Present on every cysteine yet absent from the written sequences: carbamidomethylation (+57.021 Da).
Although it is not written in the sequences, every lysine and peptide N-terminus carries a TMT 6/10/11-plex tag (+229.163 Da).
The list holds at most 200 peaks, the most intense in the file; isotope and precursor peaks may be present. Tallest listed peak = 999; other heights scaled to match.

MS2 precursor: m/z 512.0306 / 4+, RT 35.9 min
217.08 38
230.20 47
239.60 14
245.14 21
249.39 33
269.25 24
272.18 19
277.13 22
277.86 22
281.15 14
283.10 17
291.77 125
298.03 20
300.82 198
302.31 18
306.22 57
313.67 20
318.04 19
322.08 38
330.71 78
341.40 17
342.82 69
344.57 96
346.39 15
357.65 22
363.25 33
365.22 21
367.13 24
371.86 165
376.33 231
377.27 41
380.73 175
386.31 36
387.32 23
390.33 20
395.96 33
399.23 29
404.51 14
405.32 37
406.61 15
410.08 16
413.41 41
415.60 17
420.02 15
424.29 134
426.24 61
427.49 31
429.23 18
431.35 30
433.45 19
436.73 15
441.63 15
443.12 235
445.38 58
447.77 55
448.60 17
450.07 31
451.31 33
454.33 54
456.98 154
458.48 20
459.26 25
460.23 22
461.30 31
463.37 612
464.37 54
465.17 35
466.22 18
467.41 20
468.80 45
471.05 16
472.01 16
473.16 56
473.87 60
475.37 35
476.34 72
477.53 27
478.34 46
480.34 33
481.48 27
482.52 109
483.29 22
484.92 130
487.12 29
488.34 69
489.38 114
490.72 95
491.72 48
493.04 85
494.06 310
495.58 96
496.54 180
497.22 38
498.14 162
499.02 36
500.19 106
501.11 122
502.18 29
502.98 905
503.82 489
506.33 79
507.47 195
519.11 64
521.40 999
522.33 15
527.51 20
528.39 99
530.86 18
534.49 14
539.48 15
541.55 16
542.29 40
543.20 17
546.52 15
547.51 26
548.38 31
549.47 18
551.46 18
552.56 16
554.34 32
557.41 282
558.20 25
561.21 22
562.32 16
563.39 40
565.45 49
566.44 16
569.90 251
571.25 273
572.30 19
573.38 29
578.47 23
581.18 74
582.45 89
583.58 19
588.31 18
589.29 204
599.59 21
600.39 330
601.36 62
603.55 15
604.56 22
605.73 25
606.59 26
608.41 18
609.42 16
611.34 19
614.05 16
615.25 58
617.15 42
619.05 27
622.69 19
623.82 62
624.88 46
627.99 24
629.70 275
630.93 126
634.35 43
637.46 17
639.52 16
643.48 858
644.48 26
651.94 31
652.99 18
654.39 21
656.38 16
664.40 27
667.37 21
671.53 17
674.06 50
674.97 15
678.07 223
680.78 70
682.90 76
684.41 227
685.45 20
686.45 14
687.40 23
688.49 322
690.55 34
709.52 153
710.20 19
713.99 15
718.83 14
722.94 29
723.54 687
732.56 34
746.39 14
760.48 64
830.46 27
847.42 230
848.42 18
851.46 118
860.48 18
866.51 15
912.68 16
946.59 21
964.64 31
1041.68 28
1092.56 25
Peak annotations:
y1 +K	376.33
y2 +S	463.37
y3 +H	600.39
y3^2+	300.82
y4 +C	760.48
y4^2+	380.73
y6^2+ +PF	502.98
b1 +R	386.31
b3 +PV	582.45
b3^2+	291.77
b7^2+	456.98
b8 +E	1041.68
b8^2+	521.40
b9^2+ +P	569.90
b10^2+ +F	643.48
b11^2+ +C	723.54
y1 isotope	377.27
y2 isotope	464.37
b3 isotope	583.58
y3 isotope	601.36
Candidate peptides:
* RPVVGSSEPFCHSK - 99%
Elemental formula: C84[13C]8H147N23[15N]2O25S; Calculated monoisotopic mass: 2044.0930 Da; Mass error: +0.2 ppm; Intensity explained: 38%; Measured neutral mass: 2044.093 Da; Stretches of unproven order: P2-V3, V4-S7

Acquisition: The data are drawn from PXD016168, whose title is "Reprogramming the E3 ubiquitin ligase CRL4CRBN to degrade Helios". The sample was obtained from Homo sapiens. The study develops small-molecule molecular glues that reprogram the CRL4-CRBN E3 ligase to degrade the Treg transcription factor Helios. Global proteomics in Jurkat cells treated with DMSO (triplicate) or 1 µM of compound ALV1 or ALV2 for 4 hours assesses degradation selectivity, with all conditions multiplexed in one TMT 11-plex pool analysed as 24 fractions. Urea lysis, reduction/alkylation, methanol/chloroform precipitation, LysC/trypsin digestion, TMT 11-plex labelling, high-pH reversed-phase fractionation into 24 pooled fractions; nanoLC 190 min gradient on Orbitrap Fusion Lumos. For digestion, trypsin was used. Which instrument and fragmentation? Orbitrap Fusion Lumos and CID. Expect fragment mass errors of up to 0.5 m/z.